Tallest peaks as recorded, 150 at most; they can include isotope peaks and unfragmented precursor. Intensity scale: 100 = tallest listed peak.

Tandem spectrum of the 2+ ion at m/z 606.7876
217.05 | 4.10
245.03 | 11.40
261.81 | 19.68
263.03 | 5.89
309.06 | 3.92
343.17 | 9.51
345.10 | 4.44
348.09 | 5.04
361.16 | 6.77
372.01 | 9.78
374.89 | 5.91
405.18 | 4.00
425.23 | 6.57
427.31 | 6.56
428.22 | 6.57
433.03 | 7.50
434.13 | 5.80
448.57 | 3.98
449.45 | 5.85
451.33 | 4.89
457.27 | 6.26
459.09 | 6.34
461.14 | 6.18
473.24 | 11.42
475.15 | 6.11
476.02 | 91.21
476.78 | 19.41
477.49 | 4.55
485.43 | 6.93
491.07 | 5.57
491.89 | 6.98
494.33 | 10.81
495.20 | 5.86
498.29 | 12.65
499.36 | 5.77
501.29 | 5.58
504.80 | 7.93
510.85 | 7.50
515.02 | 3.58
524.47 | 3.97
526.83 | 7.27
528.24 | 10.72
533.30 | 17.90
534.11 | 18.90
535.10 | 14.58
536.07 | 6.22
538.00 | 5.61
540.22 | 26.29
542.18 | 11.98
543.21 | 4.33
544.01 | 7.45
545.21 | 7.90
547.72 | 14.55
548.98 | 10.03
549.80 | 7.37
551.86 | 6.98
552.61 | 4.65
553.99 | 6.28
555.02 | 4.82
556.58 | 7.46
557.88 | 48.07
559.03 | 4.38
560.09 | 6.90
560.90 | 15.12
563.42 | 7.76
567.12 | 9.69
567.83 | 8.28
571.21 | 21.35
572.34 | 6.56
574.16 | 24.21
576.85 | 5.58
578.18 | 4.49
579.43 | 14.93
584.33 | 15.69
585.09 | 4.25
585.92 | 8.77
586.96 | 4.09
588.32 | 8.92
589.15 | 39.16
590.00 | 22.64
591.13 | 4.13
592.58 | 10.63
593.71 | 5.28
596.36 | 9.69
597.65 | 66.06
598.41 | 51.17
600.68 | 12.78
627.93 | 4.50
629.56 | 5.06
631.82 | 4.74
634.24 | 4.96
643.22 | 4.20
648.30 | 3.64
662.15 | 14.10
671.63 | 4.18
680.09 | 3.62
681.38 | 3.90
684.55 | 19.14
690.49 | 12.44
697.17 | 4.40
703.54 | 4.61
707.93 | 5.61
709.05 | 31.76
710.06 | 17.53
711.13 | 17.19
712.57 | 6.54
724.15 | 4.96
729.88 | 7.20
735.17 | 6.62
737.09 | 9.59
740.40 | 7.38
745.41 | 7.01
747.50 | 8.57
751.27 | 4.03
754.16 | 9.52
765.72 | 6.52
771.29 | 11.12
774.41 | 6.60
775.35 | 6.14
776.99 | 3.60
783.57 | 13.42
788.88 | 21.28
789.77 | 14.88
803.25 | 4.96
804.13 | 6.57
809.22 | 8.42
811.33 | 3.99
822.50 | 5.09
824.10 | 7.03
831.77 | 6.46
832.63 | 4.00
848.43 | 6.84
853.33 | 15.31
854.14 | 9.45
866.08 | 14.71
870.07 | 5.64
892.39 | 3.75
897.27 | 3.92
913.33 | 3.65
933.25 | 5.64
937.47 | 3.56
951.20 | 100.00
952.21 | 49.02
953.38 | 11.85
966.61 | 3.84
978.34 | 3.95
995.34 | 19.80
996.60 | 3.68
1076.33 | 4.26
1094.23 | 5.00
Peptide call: FNPS(ph)LNVVDK
Probability: 99%
Other possibilities: none
Modifications: phosphorylation on S4 | Molecular formula: C51H82N13O19P | From protein: Palmitoyltransferase ZDHHC13 (ZDHHC13, Q8IUH4) | Position in protein: 205-214 | Organism: Homo sapiens | Observed mass: 1211.561 Da | Order not fixed by the main ion series: P3-L5, N6-K10
Explained peaks: 951.20 y8 | 476.02 y8(2+) | 597.65 p-18(2+) | 952.21 y8 M+1 | 557.88 p-98(2+) | 574.16 y5 | 261.81 b2 or y2 | 533.30 y9(2+) | 853.33 y8-98 or b8-98 | 245.03 b2-17 or y2-17 | 754.16 b7-98 | 735.17 b6-18

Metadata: Source species: Homo sapiens. Gel bands of purified ZDHHC13 excised and analysed by microcapillary LC-MS/MS on an Orbitrap Fusion at an external facility. Recorded for this sample: material: purified ZDHHC13 protein gel band. The measurements were made on Orbitrap Fusion. Fragment masses are of low resolution, good to about 0.5 m/z.